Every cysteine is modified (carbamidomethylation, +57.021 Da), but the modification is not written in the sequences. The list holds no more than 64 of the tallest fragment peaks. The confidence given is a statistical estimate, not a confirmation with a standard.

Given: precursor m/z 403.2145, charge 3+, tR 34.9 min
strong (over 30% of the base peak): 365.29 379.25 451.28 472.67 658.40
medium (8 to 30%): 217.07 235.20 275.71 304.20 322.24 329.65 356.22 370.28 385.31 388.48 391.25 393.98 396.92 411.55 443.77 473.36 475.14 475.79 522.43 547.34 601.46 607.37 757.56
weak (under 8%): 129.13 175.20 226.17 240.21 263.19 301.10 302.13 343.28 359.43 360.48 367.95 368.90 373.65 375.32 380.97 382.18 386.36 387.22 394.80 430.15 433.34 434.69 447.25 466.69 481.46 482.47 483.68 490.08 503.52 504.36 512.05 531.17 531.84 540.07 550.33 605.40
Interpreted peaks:
m/z 451.28: y3
m/z 658.40: b6
m/z 379.25: b7^2
m/z 322.24: y2
m/z 601.46: b5
m/z 370.28: b7-H2O^2
m/z 275.71: y4^2
m/z 304.20: y5^2 or y2-H2O
m/z 607.37: y5
m/z 329.65: b6^2
m/z 443.77: b8^2
m/z 757.56: b7
m/z 226.17: y3^2
m/z 550.33: y4
m/z 175.20: y1
m/z 343.28: b3
ID: KITEEGVEFR 99%
Modifications: none
Calculated mass: 1206.6245 Da
Precursor mass error: -2.3 ppm
Share of listed intensity explained: 42%
Protein match: Queuine tRNA-ribosyltransferase (tgt, A6QHI1)
Protein positions: 108-117

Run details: Species of origin: Staphylococcus aureus subsp. aureus str. Newman. The sample: strain: Newman; material: cells; medium: chemically defined medium without methionine; treatment: methionine addition after methionine deprivation; dose: 10 mM methionine; time: 60 min after methionine addition; method: Orbitrap Elite, label-free. The digestion used trypsin. The data were collected using CID fragmentation. Fragment m/z values are accurate only to about 0.5.